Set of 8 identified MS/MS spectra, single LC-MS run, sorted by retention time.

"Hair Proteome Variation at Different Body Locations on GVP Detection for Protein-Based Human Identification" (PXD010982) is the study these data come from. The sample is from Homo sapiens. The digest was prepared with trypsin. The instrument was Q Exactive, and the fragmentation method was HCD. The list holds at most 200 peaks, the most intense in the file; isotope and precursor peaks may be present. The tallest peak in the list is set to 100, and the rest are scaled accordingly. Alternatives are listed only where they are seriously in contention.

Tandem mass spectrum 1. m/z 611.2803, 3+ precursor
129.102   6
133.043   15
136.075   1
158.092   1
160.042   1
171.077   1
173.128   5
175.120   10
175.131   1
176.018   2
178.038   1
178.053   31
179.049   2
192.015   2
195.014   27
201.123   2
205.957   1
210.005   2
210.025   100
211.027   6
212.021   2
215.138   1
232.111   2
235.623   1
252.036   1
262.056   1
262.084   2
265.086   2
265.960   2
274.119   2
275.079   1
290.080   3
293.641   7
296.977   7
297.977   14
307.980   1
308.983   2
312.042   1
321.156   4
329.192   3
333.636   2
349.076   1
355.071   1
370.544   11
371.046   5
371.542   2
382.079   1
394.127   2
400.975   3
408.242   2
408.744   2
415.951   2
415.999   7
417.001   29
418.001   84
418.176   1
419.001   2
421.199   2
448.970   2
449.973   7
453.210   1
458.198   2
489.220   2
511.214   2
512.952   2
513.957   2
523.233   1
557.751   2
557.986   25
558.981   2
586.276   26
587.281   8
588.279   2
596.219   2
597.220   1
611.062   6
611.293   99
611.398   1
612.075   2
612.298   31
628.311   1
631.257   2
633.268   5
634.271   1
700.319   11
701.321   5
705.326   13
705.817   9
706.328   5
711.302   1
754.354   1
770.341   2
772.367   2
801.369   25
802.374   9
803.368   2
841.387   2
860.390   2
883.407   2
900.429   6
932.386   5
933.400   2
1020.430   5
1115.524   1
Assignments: [(175.120, "y1 +R"), (329.192, "y3 +GP"), (489.220, "y4 +C(cam)"), (586.276, "y5 +P"), (293.641, "y5^2"), (700.319, "y6 +N"), (801.369, "y7 +T"), (900.429, "y8 +V"), (290.080, "b2 +C(cam)E"), (418.176, "b3 +K"), (628.311, "b5 +PI"), (772.367, "b7 +GS"), (932.386, "b8 +C(cam)"), (158.092, "y1-17"), (883.407, "y8-17"), (754.354, "b7-18"), (557.751, "b10-18^2"), (133.043, "a1"), (262.084, "a2"), (587.281, "y5 M+1"), (588.279, "y5 M+2"), (701.321, "y6 M+1"), (802.374, "y7 M+1")]
Proposed peptide: C(cam)EKPIGSC(cam)VTNPC(cam)GPR
Confidence: almost certain
Next best: none
Explained intensity: 19% | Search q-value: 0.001 | Organism: Homo sapiens

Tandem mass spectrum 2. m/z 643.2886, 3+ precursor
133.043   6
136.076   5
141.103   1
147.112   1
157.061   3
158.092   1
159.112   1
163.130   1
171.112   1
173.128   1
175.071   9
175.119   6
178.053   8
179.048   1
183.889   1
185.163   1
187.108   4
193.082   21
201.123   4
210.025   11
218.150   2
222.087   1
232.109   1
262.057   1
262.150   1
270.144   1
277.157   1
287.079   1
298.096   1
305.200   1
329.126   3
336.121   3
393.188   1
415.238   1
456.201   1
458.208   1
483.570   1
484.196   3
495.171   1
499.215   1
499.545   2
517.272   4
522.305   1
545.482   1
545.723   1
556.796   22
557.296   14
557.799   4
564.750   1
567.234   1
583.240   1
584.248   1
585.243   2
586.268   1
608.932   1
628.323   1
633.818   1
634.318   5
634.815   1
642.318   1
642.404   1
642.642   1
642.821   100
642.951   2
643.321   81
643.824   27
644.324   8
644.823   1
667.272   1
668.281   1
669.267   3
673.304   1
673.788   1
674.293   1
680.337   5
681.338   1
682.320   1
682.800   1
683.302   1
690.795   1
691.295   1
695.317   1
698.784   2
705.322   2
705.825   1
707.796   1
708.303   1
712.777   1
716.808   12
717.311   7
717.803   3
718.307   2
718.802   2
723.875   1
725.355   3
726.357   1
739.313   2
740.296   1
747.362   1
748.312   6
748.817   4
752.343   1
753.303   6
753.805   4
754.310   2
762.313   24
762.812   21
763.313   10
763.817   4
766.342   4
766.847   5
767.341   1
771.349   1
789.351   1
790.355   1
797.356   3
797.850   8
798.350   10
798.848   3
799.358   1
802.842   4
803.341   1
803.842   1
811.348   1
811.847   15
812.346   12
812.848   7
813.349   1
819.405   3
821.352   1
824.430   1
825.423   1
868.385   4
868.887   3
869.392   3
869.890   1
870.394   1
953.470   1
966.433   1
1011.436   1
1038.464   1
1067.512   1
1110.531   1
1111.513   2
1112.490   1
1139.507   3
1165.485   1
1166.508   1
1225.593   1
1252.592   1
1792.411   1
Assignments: [(193.082, "y2 +SS"), (187.108, "b2 +VS"), (484.196, "b4 +C(cam)H"), (585.243, "b5 +T"), (1165.485, "b9"), (583.240, "b9^2"), (762.313, "b12^2 +PTC(cam)"), (811.847, "b13^2 +V"), (868.385, "b14^2 +I"), (175.071, "y2-18"), (329.126, "b3-18"), (567.234, "b5-18"), (668.281, "b6-18"), (673.788, "b11-17^2"), (753.303, "b12-18^2"), (802.842, "b13-18^2"), (159.112, "a2"), (456.201, "a4"), (458.208, "internal-PTC(cam)V"), (133.043, "Imm-C(cam)"), (136.076, "Imm-Y"), (674.293, "b11-17^2 M+1"), (753.805, "b12-18^2 M+1"), (754.310, "b12-18^2 M+2"), (762.812, "b12^2 M+1"), (763.313, "b12^2 M+2"), (763.817, "b12^2 M+3"), (803.341, "b13-18^2 M+1"), (803.842, "b13-18^2 M+2"), (812.346, "b13^2 M+1"), (812.848, "b13^2 M+2"), (813.349, "b13^2 M+3"), (868.887, "b14^2 M+1"), (869.392, "b14^2 M+2"), (869.890, "b14^2 M+3")]
Proposed peptide: VSC(cam)HTTC(cam)YRPTC(cam)VISS
Confidence: highly likely
Next best: none
Explained intensity: 28% | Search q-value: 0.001

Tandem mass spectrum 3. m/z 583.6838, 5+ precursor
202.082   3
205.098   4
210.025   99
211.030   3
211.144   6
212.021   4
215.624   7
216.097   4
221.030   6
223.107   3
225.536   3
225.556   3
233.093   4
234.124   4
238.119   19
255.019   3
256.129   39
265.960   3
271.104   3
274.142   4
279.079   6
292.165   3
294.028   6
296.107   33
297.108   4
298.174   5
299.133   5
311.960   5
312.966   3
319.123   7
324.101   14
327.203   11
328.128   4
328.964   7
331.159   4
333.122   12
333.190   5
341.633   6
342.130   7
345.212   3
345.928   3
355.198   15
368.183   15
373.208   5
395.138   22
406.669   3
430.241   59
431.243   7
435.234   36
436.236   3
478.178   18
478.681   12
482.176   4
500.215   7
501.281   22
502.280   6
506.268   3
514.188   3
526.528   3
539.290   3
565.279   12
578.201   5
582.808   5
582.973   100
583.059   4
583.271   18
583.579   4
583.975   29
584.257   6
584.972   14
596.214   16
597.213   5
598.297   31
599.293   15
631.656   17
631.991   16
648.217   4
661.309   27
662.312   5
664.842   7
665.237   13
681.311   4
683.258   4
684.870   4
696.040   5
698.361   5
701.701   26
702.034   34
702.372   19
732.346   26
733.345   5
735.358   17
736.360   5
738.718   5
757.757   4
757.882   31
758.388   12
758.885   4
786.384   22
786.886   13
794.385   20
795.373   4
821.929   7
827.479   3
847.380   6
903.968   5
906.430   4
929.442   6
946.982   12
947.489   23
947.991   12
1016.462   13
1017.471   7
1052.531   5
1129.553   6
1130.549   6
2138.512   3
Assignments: [(435.234, "y3 +PYR"), (598.297, "y4 +Y"), (735.358, "y5 +H"), (368.183, "y5^2"), (929.442, "y7 +GH"), (1016.462, "y8 +S"), (1129.553, "y9 +I"), (565.279, "y9^2"), (664.842, "y11^2 +AK"), (757.882, "y12^2 +W"), (821.929, "y13^2 +K"), (946.982, "y15^2 +SY"), (631.656, "y15^3"), (701.701, "y17^3 +PL"), (324.101, "b2 +C(cam)Y"), (395.138, "b3 +A"), (482.176, "b4 +S"), (596.214, "b6 +GG"), (500.215, "y8-17^2"), (578.201, "b6-18"), (665.237, "b7-18"), (296.107, "a2"), (202.082, "internal-SGG"), (216.097, "internal-ASG"), (298.174, "internal-PLS"), (297.108, "a2 M+1"), (436.236, "y3 M+1"), (597.213, "b6 M+1"), (631.991, "y15^3 M+1"), (702.034, "y17^3 M+1"), (702.372, "y17^3 M+2"), (736.360, "y5 M+1"), (758.388, "y12^2 M+1"), (758.885, "y12^2 M+2"), (947.489, "y15^2 M+1"), (947.991, "y15^2 M+2"), (1017.471, "y8 M+1"), (1130.549, "y9 M+1")]
Proposed peptide: C(cam)YASGGSQPLSYKWAKISGHHYPYR as its M+1 isotope
Confidence: almost certain
Next best: none
Explained intensity: 38% | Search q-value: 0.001 | Organism: Homo sapiens

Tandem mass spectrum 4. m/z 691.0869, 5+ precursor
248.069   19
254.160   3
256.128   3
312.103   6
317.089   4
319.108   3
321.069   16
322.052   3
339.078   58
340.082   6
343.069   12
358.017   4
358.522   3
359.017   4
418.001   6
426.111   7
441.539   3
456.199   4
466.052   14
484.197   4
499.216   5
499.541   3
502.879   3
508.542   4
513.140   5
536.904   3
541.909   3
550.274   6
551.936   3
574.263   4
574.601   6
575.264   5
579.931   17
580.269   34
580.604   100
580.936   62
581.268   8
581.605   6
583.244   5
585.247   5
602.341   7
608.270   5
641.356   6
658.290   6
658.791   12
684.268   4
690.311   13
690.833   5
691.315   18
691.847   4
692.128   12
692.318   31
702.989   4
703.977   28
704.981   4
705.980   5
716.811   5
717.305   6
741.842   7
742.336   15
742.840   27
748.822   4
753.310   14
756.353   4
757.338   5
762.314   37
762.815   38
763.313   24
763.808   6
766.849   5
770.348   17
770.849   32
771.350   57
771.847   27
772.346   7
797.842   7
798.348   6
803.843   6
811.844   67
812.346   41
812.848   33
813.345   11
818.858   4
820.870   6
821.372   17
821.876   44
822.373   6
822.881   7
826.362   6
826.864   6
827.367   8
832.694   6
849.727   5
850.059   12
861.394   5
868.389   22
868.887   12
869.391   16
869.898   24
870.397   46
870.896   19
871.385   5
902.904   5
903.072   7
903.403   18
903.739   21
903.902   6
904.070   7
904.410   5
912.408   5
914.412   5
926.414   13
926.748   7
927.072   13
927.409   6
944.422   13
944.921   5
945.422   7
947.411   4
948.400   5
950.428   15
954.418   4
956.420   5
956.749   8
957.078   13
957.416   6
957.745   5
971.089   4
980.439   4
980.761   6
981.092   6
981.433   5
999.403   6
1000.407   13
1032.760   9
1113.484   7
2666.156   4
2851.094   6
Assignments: [(339.078, "y2 +C(cam)C(cam)"), (426.111, "y3 +S"), (513.140, "y4 +S"), (684.268, "y11^2"), (484.197, "b4"), (585.247, "b5 +T"), (583.244, "b9^2"), (762.314, "b12^2 +PTC(cam)"), (508.542, "b12^3"), (811.844, "b13^2 +V"), (868.389, "b14^2 +I"), (608.270, "b15^3 +S"), (849.727, "b21^3"), (903.072, "b22^3 +C(cam)"), (956.420, "b23^3 +C(cam)"), (321.069, "y2-18"), (753.310, "b12-18^2"), (902.904, "b15-18^2"), (903.403, "b15-17^2"), (456.199, "a4"), (319.108, "internal-C(cam)AS"), (340.082, "y2 M+1"), (762.815, "b12^2 M+1"), (763.313, "b12^2 M+2"), (763.808, "b12^2 M+3"), (812.346, "b13^2 M+1"), (812.848, "b13^2 M+2"), (813.345, "b13^2 M+3"), (850.059, "b21^3 M+1"), (868.887, "b14^2 M+1"), (869.391, "b14^2 M+2"), (869.898, "b14^2 M+3"), (903.902, "b15-17^2 M+1"), (904.410, "b15-17^2 M+2"), (956.749, "b23^3 M+1"), (957.078, "b23^3 M+2"), (957.416, "b23^3 M+3")]
Proposed peptide: VSC(cam)HTTC(cam)YRPTC(cam)VISTC(cam)PRPLC(cam)C(cam)ASSC(cam)C(cam) as its M+1 isotope
Confidence: almost certain
Next best: none
Explained intensity: 33% | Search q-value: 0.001

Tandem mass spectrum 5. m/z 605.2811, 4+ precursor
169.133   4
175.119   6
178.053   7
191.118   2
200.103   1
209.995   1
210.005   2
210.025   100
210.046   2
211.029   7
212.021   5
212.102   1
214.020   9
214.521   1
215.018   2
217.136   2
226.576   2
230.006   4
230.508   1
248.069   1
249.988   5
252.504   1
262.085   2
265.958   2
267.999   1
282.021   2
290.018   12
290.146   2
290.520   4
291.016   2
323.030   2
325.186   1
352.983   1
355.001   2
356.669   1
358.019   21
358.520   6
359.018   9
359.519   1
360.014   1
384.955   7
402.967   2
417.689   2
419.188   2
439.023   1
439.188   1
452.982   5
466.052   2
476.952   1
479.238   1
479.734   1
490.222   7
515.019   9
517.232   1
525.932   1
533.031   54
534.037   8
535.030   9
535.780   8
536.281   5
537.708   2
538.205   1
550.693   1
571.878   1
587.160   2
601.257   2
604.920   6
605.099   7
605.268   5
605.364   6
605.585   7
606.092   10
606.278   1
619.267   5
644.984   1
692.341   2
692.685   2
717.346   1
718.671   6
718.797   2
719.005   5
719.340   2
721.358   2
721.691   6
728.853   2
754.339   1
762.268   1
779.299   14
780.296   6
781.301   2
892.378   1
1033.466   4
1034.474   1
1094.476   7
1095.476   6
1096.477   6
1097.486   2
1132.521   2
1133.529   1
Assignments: [(175.119, "y1 +R"), (290.146, "y2 +D"), (419.188, "y3 +E"), (490.222, "y4 +A"), (619.267, "y5 +E"), (779.299, "y6 +C(cam)"), (892.378, "y7 +L"), (200.103, "b2 +QA"), (601.257, "y5-18"), (762.268, "y6-17"), (780.296, "y6 M+1"), (781.301, "y6 M+2")]
Proposed peptide: QAQHTLKDC(cam)LQNSLC(cam)EAEDR as its M+2 isotope
Confidence: highly likely
Next best: none
Explained intensity: 10% | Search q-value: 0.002

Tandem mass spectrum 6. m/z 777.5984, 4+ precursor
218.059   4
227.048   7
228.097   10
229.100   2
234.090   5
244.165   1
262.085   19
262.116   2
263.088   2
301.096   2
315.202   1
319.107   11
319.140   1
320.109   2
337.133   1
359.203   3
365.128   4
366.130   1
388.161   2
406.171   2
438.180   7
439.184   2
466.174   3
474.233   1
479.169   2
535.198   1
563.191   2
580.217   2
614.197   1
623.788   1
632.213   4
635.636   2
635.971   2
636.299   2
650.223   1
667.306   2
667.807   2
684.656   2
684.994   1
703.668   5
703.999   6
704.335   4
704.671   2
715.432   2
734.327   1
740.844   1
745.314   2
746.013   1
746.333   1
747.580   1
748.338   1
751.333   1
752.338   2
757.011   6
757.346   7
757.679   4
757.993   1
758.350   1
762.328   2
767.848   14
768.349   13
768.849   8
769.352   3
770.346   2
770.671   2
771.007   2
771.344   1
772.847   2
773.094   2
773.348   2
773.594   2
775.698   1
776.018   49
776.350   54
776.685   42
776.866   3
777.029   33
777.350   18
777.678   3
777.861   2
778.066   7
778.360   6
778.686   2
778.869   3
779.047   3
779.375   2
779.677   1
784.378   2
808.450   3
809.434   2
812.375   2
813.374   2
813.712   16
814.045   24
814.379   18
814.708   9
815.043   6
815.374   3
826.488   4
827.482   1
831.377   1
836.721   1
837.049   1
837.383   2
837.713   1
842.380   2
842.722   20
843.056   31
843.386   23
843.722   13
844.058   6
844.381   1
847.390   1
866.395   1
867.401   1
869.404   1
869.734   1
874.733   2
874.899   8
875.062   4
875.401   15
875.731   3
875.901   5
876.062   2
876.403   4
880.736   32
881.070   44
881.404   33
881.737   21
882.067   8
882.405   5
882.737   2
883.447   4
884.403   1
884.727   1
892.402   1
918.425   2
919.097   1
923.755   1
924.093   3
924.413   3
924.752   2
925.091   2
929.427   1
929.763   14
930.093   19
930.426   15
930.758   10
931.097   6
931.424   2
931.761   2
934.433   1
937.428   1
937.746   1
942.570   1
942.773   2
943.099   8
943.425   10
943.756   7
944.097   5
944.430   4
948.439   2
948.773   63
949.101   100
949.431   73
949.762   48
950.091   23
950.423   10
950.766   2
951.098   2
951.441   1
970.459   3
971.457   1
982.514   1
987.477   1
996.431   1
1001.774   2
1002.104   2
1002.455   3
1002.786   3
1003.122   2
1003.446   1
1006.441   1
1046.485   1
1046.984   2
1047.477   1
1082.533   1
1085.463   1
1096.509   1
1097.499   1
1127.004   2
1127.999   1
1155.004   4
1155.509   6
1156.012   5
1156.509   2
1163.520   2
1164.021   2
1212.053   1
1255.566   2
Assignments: [(359.203, "y3 +PSR"), (987.477, "y9"), (623.788, "y11^2 +C(cam)V"), (667.306, "y12^2 +S"), (740.844, "y13^2 +F"), (874.899, "y16^2 +PGN"), (635.636, "y17^3 +R"), (684.656, "y18^3 +F"), (703.668, "y19^3 +G"), (757.011, "y20^3 +C(cam)"), (1163.520, "y21^2 +G"), (813.712, "y22^3 +I"), (842.722, "y23^3 +S"), (880.736, "y24^3 +N"), (929.763, "y25^3 +F"), (948.773, "y26^3 +G"), (262.085, "b2 +TC(cam)"), (319.107, "b3 +G"), (466.174, "b4 +F"), (580.217, "b5 +N"), (812.375, "y7-17"), (970.459, "y9-17"), (866.395, "y16-17^2"), (1046.485, "y19-17^2"), (1155.004, "y21-17^2"), (301.096, "b3-18"), (563.191, "b5-17"), (650.223, "b6-17"), (762.328, "b7-18"), (234.090, "a2"), (438.180, "a4"), (218.059, "internal-C(cam)G"), (262.116, "internal-FN"), (319.140, "internal-GFN"), (365.128, "internal-C(cam)GF"), (406.171, "internal-GFNS"), (479.169, "internal-C(cam)GFN"), (263.088, "b2 M+1"), (320.109, "b3 M+1"), (366.130, "internal-C(cam)GF M+1"), (439.184, "a4 M+1"), (635.971, "y17^3 M+1"), (667.807, "y12^2 M+1"), (684.994, "y18^3 M+1"), (703.999, "y19^3 M+1"), (704.335, "y19^3 M+2"), (704.671, "y19^3 M+3"), (757.346, "y20^3 M+1"), (757.679, "y20^3 M+2"), (813.374, "y7-17 M+1"), (814.045, "y22^3 M+1"), (814.379, "y22^3 M+2"), (814.708, "y22^3 M+3"), (843.056, "y23^3 M+1"), (843.386, "y23^3 M+2"), (843.722, "y23^3 M+3"), (875.401, "y16^2 M+1"), (875.901, "y16^2 M+2"), (876.403, "y16^2 M+3"), (881.070, "y24^3 M+1"), (881.404, "y24^3 M+2"), (881.737, "y24^3 M+3"), (930.093, "y25^3 M+1"), (930.426, "y25^3 M+2"), (930.758, "y25^3 M+3"), (949.101, "y26^3 M+1"), (949.431, "y26^3 M+2"), (949.762, "y26^3 M+3"), (971.457, "y9-17 M+1"), (1046.984, "y19-17^2 M+1"), (1047.477, "y19-17^2 M+2"), (1155.509, "y21-17^2 M+1"), (1156.012, "y21-17^2 M+2"), (1156.509, "y21-17^2 M+3"), (1164.021, "y21^2 M+1")]
Proposed peptide: TC(cam)GFNSIGC(cam)GFRPGNFSC(cam)VSAC(cam)GPRPSR as its M+2 isotope
Confidence: almost certain
Next best: none
Explained intensity: 60% | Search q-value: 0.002 | Organism: Homo sapiens

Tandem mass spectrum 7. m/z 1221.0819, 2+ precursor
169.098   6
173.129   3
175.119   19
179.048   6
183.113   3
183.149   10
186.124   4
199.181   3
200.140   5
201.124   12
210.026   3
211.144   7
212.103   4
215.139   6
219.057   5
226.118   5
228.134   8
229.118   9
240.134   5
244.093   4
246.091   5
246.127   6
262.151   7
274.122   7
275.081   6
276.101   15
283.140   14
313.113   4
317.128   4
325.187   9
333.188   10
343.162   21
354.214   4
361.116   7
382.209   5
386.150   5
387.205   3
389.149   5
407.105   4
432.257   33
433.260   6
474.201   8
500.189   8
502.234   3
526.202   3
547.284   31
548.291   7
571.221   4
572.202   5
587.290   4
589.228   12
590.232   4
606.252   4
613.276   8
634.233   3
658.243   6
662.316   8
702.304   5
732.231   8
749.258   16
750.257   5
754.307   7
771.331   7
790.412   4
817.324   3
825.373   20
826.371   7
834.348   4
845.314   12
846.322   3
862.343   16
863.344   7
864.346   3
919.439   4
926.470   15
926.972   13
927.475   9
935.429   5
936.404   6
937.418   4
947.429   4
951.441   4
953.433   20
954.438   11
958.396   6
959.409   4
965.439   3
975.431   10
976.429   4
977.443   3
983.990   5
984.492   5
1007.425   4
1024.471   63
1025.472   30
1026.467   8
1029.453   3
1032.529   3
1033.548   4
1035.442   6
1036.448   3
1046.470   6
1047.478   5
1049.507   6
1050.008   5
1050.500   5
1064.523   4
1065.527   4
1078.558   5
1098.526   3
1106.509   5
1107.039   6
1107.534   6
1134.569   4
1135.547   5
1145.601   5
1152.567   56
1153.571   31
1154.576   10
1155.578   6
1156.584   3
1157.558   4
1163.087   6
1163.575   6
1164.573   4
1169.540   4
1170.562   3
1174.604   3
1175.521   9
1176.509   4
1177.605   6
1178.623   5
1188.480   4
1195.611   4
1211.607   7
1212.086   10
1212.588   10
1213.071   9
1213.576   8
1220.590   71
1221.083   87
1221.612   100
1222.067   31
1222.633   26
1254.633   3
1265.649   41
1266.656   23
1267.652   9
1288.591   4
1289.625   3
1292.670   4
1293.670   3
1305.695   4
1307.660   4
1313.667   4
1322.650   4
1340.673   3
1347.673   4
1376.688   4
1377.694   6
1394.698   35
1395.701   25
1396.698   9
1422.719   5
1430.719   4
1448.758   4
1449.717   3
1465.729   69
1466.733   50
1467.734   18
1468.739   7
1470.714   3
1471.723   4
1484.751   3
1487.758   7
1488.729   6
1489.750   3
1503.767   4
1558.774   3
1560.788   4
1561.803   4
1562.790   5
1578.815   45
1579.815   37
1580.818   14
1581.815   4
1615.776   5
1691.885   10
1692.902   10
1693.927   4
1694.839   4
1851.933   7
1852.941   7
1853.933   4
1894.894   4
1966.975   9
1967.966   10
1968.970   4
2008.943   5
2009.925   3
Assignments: [(175.119, "y1 +R"), (262.151, "y2 +S"), (333.188, "y3 +A"), (432.257, "y4 +V"), (547.284, "y5 +D"), (662.316, "y6 +D"), (825.373, "y7 +Y"), (953.433, "y8 +Q"), (1024.471, "y9 +A"), (1152.567, "y10 +K"), (1265.649, "y11 +I"), (1394.698, "y12 +E"), (1465.729, "y13 +A"), (1578.815, "y14 +I"), (1691.885, "y15 +I"), (1851.933, "y16 +C(cam)"), (926.470, "y16^2"), (1966.975, "y17 +D"), (983.990, "y17^2"), (1049.507, "y18^2 +M"), (229.118, "b2 +DL"), (343.162, "b3 +N"), (474.201, "b4 +M"), (589.228, "b5 +D"), (749.258, "b6 +C(cam)"), (862.343, "b7 +I"), (975.431, "b8 +I"), (1046.470, "b9 +A"), (1175.521, "b10 +E"), (1288.591, "b11 +I"), (1615.776, "b14 +KAQ"), (947.429, "b16^2 +YD"), (935.429, "y8-18"), (936.404, "y8-17"), (1135.547, "y10-17"), (1376.688, "y12-18"), (1560.788, "y14-18"), (571.221, "b5-18"), (572.202, "b5-17"), (732.231, "b6-17"), (845.314, "b7-17"), (958.396, "b8-17"), (1470.714, "b13-17"), (201.124, "a2"), (834.348, "a7"), (200.140, "internal-KA"), (228.134, "internal-LN"), (246.091, "internal-NM"), (246.127, "internal-C(cam)I-28"), (274.122, "internal-C(cam)I"), (361.116, "internal-NMD"), (387.205, "internal-C(cam)II"), (389.149, "internal-DC(cam)I"), (407.105, "internal-MDC(cam)"), (502.234, "internal-DC(cam)II"), (433.260, "y4 M+1"), (548.291, "y5 M+1"), (590.232, "b5 M+1"), (750.257, "b6 M+1"), (826.371, "y7 M+1"), (846.322, "b7-17 M+1"), (863.344, "b7 M+1"), (864.346, "b7 M+2"), (926.972, "y16^2 M+1"), (927.475, "y16^2 M+2"), (954.438, "y8 M+1"), (976.429, "b8 M+1"), (984.492, "y17^2 M+1"), (1025.472, "y9 M+1"), (1026.467, "y9 M+2"), (1047.478, "b9 M+1"), (1050.008, "y18^2 M+1"), (1153.571, "y10 M+1"), (1154.576, "y10 M+2"), (1155.578, "y10 M+3"), (1266.656, "y11 M+1"), (1267.652, "y11 M+2"), (1377.694, "y12-18 M+1"), (1395.701, "y12 M+1"), (1396.698, "y12 M+2"), (1466.733, "y13 M+1"), (1467.734, "y13 M+2"), (1468.739, "y13 M+3"), (1471.723, "b13-17 M+1"), (1561.803, "y14-18 M+1"), (1579.815, "y14 M+1"), (1580.818, "y14 M+2"), (1581.815, "y14 M+3"), (1692.902, "y15 M+1"), (1852.941, "y16 M+1"), (1853.933, "y16 M+2"), (1967.966, "y17 M+1"), (1968.970, "y17 M+2")]
Proposed peptide: DLNMDC(cam)IIAEIKAQYDDVASR as its M+1 isotope
Confidence: almost certain
Next best: none
Explained intensity: 59% | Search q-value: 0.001 | Organism: Homo sapiens

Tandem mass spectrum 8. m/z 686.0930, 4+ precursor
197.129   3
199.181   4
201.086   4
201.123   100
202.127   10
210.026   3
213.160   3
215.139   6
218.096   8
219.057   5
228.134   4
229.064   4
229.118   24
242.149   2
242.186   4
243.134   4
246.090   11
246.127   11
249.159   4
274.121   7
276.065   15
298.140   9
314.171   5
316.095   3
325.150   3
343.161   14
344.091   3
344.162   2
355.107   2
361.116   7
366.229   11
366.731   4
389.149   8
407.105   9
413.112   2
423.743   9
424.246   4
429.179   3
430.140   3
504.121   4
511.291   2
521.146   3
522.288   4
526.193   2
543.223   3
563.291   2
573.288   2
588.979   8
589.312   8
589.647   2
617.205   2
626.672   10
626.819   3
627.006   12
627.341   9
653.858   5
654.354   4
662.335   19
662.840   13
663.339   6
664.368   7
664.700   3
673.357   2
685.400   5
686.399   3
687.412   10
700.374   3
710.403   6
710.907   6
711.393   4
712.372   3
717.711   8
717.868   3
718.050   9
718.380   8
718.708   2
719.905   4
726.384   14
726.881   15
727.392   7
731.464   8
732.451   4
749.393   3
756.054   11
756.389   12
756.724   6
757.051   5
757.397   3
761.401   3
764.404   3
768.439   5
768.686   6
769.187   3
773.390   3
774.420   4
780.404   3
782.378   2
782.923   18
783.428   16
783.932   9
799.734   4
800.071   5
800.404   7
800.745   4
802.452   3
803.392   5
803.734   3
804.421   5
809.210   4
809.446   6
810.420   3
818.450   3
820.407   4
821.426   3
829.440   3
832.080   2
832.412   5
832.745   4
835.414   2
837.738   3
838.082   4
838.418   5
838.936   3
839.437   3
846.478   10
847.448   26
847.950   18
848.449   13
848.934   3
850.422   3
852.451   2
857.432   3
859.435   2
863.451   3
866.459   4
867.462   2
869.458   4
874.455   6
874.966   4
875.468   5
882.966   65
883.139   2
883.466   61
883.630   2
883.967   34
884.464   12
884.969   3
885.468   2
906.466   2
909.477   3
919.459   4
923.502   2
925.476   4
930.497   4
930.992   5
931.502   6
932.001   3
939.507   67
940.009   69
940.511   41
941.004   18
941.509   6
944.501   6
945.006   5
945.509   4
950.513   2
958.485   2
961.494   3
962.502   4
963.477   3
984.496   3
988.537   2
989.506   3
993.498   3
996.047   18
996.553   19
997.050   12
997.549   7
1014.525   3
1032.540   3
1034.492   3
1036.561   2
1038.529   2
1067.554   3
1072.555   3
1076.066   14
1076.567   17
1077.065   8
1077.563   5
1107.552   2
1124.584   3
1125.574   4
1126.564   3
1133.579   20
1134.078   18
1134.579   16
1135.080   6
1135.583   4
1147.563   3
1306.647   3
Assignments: [(366.229, "y6^2"), (846.478, "y7 +D"), (423.743, "y7^2"), (626.819, "y10^2 +QYD"), (662.335, "y11^2 +A"), (726.384, "y12^2 +K"), (782.923, "y13^2 +I"), (522.288, "y13^3"), (847.448, "y14^2 +E"), (882.966, "y15^2 +A"), (588.979, "y15^3"), (939.507, "y16^2 +I"), (626.672, "y16^3"), (996.047, "y17^2 +I"), (664.368, "y17^3"), (1076.066, "y18^2 +C(cam)"), (717.711, "y18^3"), (1133.579, "y19^2 +D"), (756.054, "y19^3"), (799.734, "y20^3 +M"), (229.118, "b2 +DL"), (343.161, "b3 +N"), (1107.552, "y9-17"), (1306.647, "y11-17"), (717.868, "y12-17^2"), (838.936, "y14-17^2"), (874.455, "y15-17^2"), (930.497, "y16-18^2"), (930.992, "y16-17^2"), (1067.554, "y18-17^2"), (325.150, "b3-18"), (201.123, "a2"), (201.086, "internal-AE"), (213.160, "internal-IV"), (215.139, "internal-EI-28"), (218.096, "internal-NM-28"), (228.134, "internal-LN"), (242.186, "internal-IK"), (243.134, "internal-EI"), (246.090, "internal-NM"), (246.127, "internal-C(cam)I-28"), (274.121, "internal-C(cam)I"), (276.065, "internal-DC(cam)"), (314.171, "internal-IAE"), (361.116, "internal-NMD"), (389.149, "internal-DC(cam)I"), (407.105, "internal-MDC(cam)"), (521.146, "internal-NMDC(cam)"), (202.127, "a2 M+1"), (344.162, "b3 M+1"), (366.731, "y6^2 M+1"), (424.246, "y7^2 M+1"), (589.312, "y15^3 M+1"), (589.647, "y15^3 M+2"), (627.006, "y16^3 M+1"), (627.341, "y16^3 M+2"), (662.840, "y11^2 M+1"), (663.339, "y11^2 M+2"), (664.700, "y17^3 M+1"), (718.050, "y18^3 M+1"), (718.380, "y18^3 M+2"), (718.708, "y18^3 M+3"), (726.881, "y12^2 M+1"), (756.389, "y19^3 M+1"), (756.724, "y19^3 M+2"), (783.428, "y13^2 M+1"), (783.932, "y13^2 M+2"), (800.071, "y20^3 M+1"), (800.404, "y20^3 M+2"), (800.745, "y20^3 M+3"), (839.437, "y14-17^2 M+1"), (847.950, "y14^2 M+1"), (848.449, "y14^2 M+2"), (883.466, "y15^2 M+1"), (883.967, "y15^2 M+2"), (884.464, "y15^2 M+3"), (940.009, "y16^2 M+1"), (940.511, "y16^2 M+2"), (941.004, "y16^2 M+3"), (996.553, "y17^2 M+1"), (997.050, "y17^2 M+2"), (997.549, "y17^2 M+3"), (1076.567, "y18^2 M+1"), (1077.065, "y18^2 M+2"), (1077.563, "y18^2 M+3"), (1134.078, "y19^2 M+1"), (1134.579, "y19^2 M+2"), (1135.080, "y19^2 M+3")]
Proposed peptide: DLNMDC(cam)IIAEIKAQYDDIVTRSR as its M+2 isotope
Confidence: almost certain
Next best: none
Explained intensity: 75% | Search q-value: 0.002